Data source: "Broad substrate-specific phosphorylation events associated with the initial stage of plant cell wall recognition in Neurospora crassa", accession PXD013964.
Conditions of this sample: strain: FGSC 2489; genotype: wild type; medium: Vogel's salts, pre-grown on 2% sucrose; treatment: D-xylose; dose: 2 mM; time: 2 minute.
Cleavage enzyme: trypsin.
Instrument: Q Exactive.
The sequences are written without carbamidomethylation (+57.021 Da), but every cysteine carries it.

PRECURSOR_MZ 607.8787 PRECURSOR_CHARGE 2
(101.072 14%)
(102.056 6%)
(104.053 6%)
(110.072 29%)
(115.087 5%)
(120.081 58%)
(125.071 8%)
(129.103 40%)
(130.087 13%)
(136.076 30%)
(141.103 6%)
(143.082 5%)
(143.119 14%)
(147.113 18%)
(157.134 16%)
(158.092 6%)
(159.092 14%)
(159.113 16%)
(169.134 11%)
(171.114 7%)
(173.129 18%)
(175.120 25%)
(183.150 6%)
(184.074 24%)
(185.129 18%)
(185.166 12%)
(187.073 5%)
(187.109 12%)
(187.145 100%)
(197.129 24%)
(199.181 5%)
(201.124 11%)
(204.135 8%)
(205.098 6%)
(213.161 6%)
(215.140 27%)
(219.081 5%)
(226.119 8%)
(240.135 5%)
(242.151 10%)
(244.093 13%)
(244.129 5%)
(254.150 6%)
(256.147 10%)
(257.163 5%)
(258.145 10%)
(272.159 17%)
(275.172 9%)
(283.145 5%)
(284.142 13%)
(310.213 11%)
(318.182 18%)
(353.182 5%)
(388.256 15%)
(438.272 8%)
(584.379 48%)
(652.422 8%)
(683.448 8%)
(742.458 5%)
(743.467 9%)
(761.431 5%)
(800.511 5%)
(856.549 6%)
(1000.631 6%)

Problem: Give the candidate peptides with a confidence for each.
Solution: TLGFLVPVIQK
Certainty: 99%
Other possibilities: none found

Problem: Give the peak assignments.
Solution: {"y1": 147.113, "y2": 275.172, "y3": 388.256, "y5": 584.379, "y6": 683.448, "y9": 1000.631, "b2": 215.140, "b3": 272.159, "y1-H2O": 129.103, "y1-NH3": 130.087, "y2-H2O": 257.163, "y2-NH3": 258.145, "b2-H2O": 197.129, "b3-H2O": 254.150, "a2": 187.145, "int. LVP": 310.213, "int. LGF": 318.182, "int. PVIQ": 438.272, "imm(Q)": 101.072, "imm(F)": 120.081}